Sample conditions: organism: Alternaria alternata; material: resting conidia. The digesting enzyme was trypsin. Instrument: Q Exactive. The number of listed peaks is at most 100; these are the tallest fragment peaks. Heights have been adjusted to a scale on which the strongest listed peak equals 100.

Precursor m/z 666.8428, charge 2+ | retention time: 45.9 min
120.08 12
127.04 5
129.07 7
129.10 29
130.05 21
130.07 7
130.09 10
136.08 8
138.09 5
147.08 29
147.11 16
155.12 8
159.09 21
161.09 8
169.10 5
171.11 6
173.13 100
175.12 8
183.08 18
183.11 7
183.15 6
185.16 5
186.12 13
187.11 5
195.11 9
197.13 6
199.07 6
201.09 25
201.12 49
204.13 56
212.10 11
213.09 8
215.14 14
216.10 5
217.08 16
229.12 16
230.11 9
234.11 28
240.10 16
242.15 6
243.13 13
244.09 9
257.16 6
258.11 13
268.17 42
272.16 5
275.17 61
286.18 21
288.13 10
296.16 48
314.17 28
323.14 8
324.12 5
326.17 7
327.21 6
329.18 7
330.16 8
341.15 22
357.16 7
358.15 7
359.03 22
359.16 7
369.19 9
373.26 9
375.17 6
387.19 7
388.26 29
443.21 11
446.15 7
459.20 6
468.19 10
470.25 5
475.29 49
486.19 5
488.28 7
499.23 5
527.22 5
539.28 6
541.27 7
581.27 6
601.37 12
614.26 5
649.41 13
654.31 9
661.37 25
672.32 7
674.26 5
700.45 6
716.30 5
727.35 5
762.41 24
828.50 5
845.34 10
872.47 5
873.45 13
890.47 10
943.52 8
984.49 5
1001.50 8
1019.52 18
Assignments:
y1 147.11
y2 204.13
y3 275.17
y4 388.26
y5 475.29
y6 661.37
y7 762.41
y8 890.47
y9 1019.52
b2 201.09
b3 314.17
b4 443.21
b6 672.32
y1-H2O 129.10
y1-NH3 130.09
y2-H2O 186.12
y2-NH3 187.11
y3-H2O 257.16
y8-H2O 872.47
y8-NH3 873.45
y9-H2O 1001.50
b2-H2O 183.08
b3-H2O 296.16
b6-H2O 654.31
a3 286.18
internal LAG 242.15
internal SLA 272.16
internal SLAG 329.18
internal SIE 330.16
internal EQT-H2O 341.15
internal TWS-H2O 357.16
internal EQT 359.16
internal TWS 375.17
imm W 159.09
Potential peptides:
1. [Acetyl]-ASIEQTWSLAGK (secure)
Modified residues: acetylation on the N-terminus
Error: -0.8 ppm
Matched intensity: 46%
Backbone bonds with an ion: 10 of 11
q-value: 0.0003
Order taken from the database: A1-S2